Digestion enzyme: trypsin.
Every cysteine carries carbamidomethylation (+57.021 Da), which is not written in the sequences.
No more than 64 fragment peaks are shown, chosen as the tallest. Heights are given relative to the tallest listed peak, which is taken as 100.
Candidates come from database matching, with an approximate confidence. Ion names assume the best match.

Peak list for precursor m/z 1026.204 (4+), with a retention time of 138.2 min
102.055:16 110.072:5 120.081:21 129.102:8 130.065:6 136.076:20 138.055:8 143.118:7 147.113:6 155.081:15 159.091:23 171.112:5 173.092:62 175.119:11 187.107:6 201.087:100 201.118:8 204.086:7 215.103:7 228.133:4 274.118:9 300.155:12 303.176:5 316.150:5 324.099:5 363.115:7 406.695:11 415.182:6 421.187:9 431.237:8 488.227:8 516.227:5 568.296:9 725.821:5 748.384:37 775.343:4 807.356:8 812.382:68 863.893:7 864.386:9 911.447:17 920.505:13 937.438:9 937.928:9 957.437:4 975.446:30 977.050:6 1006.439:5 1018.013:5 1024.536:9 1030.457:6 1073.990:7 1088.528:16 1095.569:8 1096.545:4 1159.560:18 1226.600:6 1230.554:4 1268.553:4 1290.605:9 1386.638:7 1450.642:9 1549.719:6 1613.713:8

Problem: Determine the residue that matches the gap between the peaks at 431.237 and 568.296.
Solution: Gap: 137.059 | Match: histidine (H) | Residue mass: 137.059

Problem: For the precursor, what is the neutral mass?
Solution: 4100.787 Da, calculated as (m/z − 1.00728) × 4.

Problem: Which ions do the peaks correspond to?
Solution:
y1	175.119
y2	303.176
y3	431.237
y4	568.296
y6	812.382
y6++	406.695
y7	975.446
y7++	488.227
y8	1088.528
y9	1159.560
y10	1290.605
y11	1450.642
y11++	725.821
y12	1613.713
y12++	807.356
y13++	863.893
y14++	937.438
y15++	1030.457
y16++	1073.990
b2	201.087
b3	300.155
b4	415.182
b5	516.227
y6-CH4SO	748.384
y7-CH4SO	911.447
y8-CH4SO	1024.536
y9-CH4SO	1095.569
y11-CH4SO	1386.638
a2	173.092
int. GI-CO	143.118
int. GI	171.112
int. VD-CO	187.107
int. VD	215.103
int. SW	274.118
int. VDT	316.150
int. YC	324.099
int. CMA	363.115
int. SWF	421.187
imm E	102.055
imm H	110.072
imm F	120.081
imm Y	136.076
imm W	159.091

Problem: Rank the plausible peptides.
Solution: AEVDTFM(+15.99)FEGHDTTTSGISWFLYCMALYPM(+15.99)HQQR
Match probability: 99%